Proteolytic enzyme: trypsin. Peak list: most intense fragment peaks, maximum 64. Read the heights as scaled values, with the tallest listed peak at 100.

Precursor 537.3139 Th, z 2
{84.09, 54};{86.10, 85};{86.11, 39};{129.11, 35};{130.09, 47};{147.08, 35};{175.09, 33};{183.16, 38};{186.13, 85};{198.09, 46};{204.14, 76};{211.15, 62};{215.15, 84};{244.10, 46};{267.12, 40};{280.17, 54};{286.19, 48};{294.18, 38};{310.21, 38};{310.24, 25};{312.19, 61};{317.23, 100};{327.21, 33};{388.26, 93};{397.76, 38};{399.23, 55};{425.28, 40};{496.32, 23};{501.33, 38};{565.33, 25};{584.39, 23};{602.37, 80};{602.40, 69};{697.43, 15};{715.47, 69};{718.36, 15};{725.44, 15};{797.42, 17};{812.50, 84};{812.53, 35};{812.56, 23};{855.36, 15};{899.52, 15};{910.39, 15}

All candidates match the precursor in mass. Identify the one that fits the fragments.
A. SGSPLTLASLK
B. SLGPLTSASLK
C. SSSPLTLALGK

Select C (SSSPLTLALGK). A count of matched b and y ions gives 0 for A, 0 for B and 8 for C.

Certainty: 0.99
Labelled peaks: 147.08 = a2, 204.14 = y2, 244.10 = b3-H2O, 294.18 = internal PLT-H2O, 312.19 = internal PLT, 317.23 = y3, 388.26 = y4, 397.76 = y8-H2O++, 399.23 = internal SPLT, 425.28 = internal PLTL, 496.32 = internal PLTLA, 501.33 = y5, 584.39 = y6-H2O, 602.40 = y6, 715.47 = y7, 812.53 = y8, 899.52 = y9